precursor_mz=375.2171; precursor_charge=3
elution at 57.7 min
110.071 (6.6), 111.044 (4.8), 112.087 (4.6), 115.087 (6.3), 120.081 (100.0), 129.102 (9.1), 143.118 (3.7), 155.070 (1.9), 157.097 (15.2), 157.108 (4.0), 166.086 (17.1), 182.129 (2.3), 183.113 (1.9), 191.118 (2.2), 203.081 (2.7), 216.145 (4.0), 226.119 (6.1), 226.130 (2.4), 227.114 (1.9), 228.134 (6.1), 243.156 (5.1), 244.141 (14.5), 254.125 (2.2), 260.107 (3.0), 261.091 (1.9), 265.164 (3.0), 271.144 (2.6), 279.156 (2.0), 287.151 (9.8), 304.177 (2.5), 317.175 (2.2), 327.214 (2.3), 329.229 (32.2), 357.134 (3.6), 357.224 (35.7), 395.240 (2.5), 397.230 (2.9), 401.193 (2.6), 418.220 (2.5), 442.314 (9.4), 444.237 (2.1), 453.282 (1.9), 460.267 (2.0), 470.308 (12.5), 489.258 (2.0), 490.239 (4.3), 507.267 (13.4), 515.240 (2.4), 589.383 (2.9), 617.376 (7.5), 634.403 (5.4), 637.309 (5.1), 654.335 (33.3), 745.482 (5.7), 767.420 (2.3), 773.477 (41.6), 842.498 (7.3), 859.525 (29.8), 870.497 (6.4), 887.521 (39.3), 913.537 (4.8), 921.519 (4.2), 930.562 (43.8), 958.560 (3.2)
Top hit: RSLLFRNAF
ID confidence: 99%
Modified residues: none
Calculated mass: 1122.6298 Da
Mass error: -0.3 ppm
Bond coverage: 7 of 8
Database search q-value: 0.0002
From protein: N-sulphoglucosamine sulphohydrolase (SGSH, P51688)
Observed mass: 1122.629 Da
Identified fragments: imm. R-NH3 at 112.087 | imm. F at 120.081 | y1 at 166.086 | a2 at 216.145 | b2-H2O at 226.130 | b2-NH3 at 227.114 | b2 at 244.141 | internal FR at 304.177 | a3 at 329.229 | b3 at 357.224 | internal FRN at 418.220 | a4 at 442.314 | b4-NH3 at 453.282 | b4 at 470.308 | y4-H2O at 489.258 | y4-NH3 at 490.239 | y4 at 507.267 | a5 at 589.383 | b5 at 617.376 | y5-NH3 at 637.309 | y5 at 654.335 | a6 at 745.482 | y6 at 767.420 | b6 at 773.477 | a7 at 859.525 | b7-NH3 at 870.497 | b7 at 887.521 | a8 at 930.562 | b8 at 958.560

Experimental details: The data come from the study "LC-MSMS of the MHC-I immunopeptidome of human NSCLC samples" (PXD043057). Organism(s): Homo sapiens. Experimental condition: material: lung tumor tissue; clinical group: non-small cell lung carcinoma; extract: MHC class I immunoprecipitation (W6/32), eluted peptides. No protease digestion was performed before the peptides were measured. Which instrument? orbitrap.